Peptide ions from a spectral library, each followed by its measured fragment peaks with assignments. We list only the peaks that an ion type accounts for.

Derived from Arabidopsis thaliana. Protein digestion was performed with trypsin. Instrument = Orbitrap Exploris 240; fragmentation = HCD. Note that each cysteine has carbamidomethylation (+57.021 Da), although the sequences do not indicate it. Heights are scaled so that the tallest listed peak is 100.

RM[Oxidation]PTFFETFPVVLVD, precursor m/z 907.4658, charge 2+
mz[120.081]=100 = imm F, mz[233.115]=10 = y2, mz[296.198]=24 = int. PVV
mz[409.283]=8 = int. PVVL, mz[504.737]=14 = b8-18^2, mz[513.743]=8 = b8^2
mz[578.271]=23 = b9-18^2, mz[587.272]=9 = b9^2, mz[635.803]=12 = b10^2
mz[685.342]=6 = b11^2, mz[796.384]=6 = b6, mz[925.434]=8 = b7
mz[1008.468]=11 = b8-18, mz[1009.454]=6 = b8-17, mz[1026.475]=16 = b8
mz[1109.548]=14 = b9-64, mz[1173.545]=46 = b9, mz[1369.668]=10 = b11
Confidence: 95%

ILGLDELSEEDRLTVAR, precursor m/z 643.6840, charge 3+
mz[143.118]=8 = int. LG-28, mz[171.114]=6 = int. LG, mz[173.129]=5 = int. LS-28
mz[175.120]=15 = y1, mz[187.145]=4 = int. LT-28, mz[199.181]=54 = a2
mz[201.125]=7 = int. LS, mz[215.141]=3 = int. LT, mz[227.176]=19 = b2
mz[229.121]=3 = int. LD, mz[245.077]=3 = int. DE, mz[284.199]=12 = b3
mz[286.142]=3 = int. GLD, mz[358.235]=4 = y6^2, mz[415.747]=3 = y7^2
mz[480.270]=3 = y8^2, mz[588.311]=9 = y10^2, mz[697.445]=3 = y6-18
mz[709.373]=17 = y12^2, mz[715.458]=3 = y6, mz[766.885]=24 = y13^2
mz[823.432]=8 = y14^2, mz[842.931]=5 = y15-18^2, mz[851.939]=100 = y15^2
mz[908.484]=23 = y16^2, mz[1158.566]=4 = y10-17
Confidence: 99%

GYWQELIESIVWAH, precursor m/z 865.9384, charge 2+
mz[110.072]=15 = imm H, mz[136.076]=40 = imm Y, mz[156.077]=34 = y1
mz[159.092]=100 = imm W, mz[193.098]=7 = a2, mz[201.125]=6 = int. SI
mz[227.115]=18 = y2, mz[315.146]=12 = int. WQ, mz[371.191]=6 = int. QEL
mz[413.193]=19 = y3, mz[512.261]=12 = y4, mz[712.380]=9 = y6
mz[841.424]=12 = y7, mz[954.513]=6 = y8, mz[1067.576]=6 = y9
mz[1196.643]=6 = y10
Confidence: 99%